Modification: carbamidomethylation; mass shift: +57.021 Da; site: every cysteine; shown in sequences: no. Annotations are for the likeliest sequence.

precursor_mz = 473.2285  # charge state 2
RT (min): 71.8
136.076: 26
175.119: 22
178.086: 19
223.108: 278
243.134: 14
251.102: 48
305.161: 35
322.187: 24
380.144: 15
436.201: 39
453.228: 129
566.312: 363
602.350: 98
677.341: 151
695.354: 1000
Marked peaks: y1 175.119, y2 322.187, y3 453.228, y4 566.312, y5 695.354, b2 251.102, b3 380.144, y2-NH3 305.161, y3-NH3 436.201, y5-H2O 677.341, a2 223.108, int(EI) 243.134, imm(Y) 136.076
Likeliest peptide: SYEIMFR
Assignment confidence: 0.99
Theoretical neutral mass: 944.4426 Da
Precursor mass error: -0.1 ppm
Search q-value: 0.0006
From protein: Basement membrane-specific heparan sulfate proteoglycan core protein (HSPG2, P98160)
Residues: 1458-1464
Taxon: Homo sapiens
Precursor neutral mass: 944.442 Da
Residues the ladder does not order: S1-Y2

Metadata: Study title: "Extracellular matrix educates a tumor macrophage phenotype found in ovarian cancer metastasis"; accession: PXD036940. Organism: Homo sapiens. The sample: clinical group: ovarian cancer metastasis; extract: ECM enrichment, urea solubilization, trypsin digest. Enzyme used for proteolysis: trypsin. Instrument for these spectra: Q Exactive.